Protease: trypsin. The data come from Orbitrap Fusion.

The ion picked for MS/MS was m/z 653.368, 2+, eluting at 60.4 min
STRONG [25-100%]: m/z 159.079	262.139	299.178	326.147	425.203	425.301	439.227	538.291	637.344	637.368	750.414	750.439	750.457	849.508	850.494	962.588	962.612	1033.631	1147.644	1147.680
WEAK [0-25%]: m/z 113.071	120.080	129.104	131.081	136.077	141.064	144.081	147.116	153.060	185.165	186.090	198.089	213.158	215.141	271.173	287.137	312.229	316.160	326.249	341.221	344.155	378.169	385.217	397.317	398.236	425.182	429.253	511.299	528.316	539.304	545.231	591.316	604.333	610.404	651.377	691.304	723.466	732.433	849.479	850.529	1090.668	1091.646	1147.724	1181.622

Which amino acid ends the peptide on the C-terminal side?
Lysine, written K.

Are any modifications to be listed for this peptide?
Nope.

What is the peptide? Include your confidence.
GTGGALVLVLYDK
Conf.: 99%

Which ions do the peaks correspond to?
y2 at 262.14, y3 at 425.20, y4 at 538.29, y5 at 637.34, y6 at 750.44, y7 at 849.51, y8 at 962.59, y9 at 1033.63, y10 at 1090.67, y11 at 1147.68, b2 at 159.08, b5 at 344.16, y6-H2O at 732.43, b2-H2O at 141.06, b3-H2O at 198.09, b5-H2O at 326.15, b6-H2O at 439.23, b8-H2O at 651.38, b9-H2O at 750.46, a2 at 131.08, a5 at 316.16, internal LV-CO at 185.17, internal LV at 213.16, internal TGGA at 287.14, internal VLV at 312.23, internal GALV at 341.22, Y immonium at 136.08

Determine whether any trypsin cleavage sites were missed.
Count: 0.

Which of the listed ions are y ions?
y2, y3, y4, y5, y6, y7, y8, y9, y10 and y11.

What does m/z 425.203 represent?
m/z 425.203 is identified as y3, representing the last 3 residues (YDK), charge 1+.

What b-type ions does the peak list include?
b2 and b5.